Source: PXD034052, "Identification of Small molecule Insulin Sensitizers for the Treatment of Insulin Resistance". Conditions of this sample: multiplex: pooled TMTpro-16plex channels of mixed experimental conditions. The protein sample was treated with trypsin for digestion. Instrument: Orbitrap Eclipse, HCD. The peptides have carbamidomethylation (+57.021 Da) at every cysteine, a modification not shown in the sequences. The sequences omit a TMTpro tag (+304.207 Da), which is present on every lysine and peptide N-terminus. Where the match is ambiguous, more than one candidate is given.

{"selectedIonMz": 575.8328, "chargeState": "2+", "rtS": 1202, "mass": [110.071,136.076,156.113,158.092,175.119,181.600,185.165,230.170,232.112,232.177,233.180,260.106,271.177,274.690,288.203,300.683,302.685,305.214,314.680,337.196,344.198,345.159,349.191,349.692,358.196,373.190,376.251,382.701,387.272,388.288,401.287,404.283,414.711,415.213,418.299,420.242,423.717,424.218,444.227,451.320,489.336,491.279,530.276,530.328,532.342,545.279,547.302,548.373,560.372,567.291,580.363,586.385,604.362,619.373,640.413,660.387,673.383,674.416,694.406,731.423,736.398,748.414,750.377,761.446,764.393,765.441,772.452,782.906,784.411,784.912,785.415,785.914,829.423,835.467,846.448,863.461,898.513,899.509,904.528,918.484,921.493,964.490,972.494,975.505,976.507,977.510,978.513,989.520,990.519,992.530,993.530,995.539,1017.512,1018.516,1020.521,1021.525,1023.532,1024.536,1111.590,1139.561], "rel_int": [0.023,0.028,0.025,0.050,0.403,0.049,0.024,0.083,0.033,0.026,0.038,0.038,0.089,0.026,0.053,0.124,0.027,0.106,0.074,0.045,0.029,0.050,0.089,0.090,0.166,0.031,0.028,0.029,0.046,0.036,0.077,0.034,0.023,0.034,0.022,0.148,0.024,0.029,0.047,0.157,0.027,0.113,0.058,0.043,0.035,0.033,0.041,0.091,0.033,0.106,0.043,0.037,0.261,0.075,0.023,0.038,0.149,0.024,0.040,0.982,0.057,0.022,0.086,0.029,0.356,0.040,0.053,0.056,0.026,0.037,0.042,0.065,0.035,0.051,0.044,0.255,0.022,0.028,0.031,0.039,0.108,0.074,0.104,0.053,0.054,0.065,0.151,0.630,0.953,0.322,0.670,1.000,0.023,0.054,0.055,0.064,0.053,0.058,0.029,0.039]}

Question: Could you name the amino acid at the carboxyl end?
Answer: R, arginine.

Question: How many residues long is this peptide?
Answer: The peptide is 7 residues long.

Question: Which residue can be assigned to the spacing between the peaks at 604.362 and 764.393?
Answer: Peak-to-peak difference 160.031; matches cysteine (C) with carbamidomethylation, residue mass 160.031.

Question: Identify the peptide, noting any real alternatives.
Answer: DALCVIR (0.99)

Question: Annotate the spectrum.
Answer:
  158.092 y1-NH3
  175.119 y1
  271.177 y2-NH3
  288.203 y2
  305.214 whole tag
  345.159 int. ALC
  373.190 int. LCV
  387.272 y3
  420.242 b1
  444.227 int. ALCV
  491.279 b2
  530.276 y4-NH3
  547.302 y4
  604.362 b3
  660.387 y5
  731.423 y6
  736.398 a4
  764.393 b4
  835.467 a5
  863.461 b5

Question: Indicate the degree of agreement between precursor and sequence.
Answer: With a calculated m/z of 575.8323, the error comes to +0.8 ppm.

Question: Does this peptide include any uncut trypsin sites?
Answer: Missed sites: 0.

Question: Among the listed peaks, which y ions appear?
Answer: y1, y2, y3, y4, y5 and y6.

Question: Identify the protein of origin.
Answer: T-complex protein 1 subunit epsilon (Cct5, P80316), residues 404 to 410; the same sequence is also encoded elsewhere (other genes: 1).